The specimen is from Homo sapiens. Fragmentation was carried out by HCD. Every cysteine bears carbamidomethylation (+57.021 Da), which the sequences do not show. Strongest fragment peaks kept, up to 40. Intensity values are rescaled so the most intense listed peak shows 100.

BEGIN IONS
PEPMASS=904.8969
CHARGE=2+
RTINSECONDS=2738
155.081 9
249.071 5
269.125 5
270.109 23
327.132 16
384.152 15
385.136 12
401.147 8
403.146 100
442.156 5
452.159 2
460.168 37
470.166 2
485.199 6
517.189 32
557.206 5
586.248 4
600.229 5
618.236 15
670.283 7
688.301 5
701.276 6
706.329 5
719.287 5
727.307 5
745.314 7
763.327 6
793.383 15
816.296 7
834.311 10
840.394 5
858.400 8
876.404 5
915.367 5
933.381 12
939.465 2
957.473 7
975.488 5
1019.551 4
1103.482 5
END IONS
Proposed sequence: EMGTSSLGLVDTTGGPGDD, 99%
PTMs: none
Backbone bonds with an ion: 10 of 18
Species: Homo sapiens
Fragment annotation:
249.071: y2+
403.146: y4+
460.168: y5+
517.189: y6+
618.236: y7+
719.287: y8+
834.311: y9+
933.381: y10+
1103.482: y12+
763.327: b8+
876.404: b9+
975.488: b10+
385.136: y4-H2O+
442.156: y5-H2O+
600.229: y7-H2O+
701.276: y8-H2O+
816.296: y9-H2O+
915.367: y10-H2O+
401.147: b4-H2O+
688.301: b7-H2O+
745.314: b8-H2O+
858.400: b9-H2O+
957.473: b10-H2O+
155.081: int(GP)
269.125: int(GGPG)
270.109: int(PGD)
327.132: int(GPGD)